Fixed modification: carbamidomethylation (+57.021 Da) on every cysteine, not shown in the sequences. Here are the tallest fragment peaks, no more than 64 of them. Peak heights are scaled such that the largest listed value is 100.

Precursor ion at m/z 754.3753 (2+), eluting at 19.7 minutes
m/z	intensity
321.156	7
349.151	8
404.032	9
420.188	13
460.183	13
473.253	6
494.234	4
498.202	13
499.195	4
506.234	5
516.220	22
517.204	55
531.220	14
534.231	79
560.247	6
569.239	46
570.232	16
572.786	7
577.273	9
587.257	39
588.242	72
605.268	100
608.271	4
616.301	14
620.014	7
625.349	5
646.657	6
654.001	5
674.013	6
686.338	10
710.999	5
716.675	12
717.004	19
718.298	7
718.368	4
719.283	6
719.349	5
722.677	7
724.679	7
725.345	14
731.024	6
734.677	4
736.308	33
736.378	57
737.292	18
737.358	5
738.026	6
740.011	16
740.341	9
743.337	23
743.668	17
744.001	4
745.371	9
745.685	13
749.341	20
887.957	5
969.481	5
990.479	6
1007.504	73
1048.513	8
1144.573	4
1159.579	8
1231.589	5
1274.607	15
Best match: YLSHPEYVAVDSK
Probability correct: 0.90
Other possibilities: n/a
Modifications: none
Chemical formula: C69H102N16O22
Mass error: +0.4 ppm
Share of listed intensity explained: 13%
Cleavages seen: 5 of 12
Neutral mass: 1506.736 Da
Order not fixed by the main ion series: Y1-L2, P5-V10, S12-K13
Ion assignments:
* 572.786 = y10^2
* 616.301 = y11^2
* 745.371 = precursor-H2O^2
* 990.479 = y9-NH3
* 1007.504 = y9
* 1144.573 = y10
* 1159.579 = b10
* 1231.589 = y11
* 1274.607 = b11

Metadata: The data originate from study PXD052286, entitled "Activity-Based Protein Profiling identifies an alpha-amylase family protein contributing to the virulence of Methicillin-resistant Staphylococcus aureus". Sample organism: Staphylococcus aureus. Cleavage enzyme: trypsin. The instrument was LTQ Orbitrap, and the fragmentation method was CID.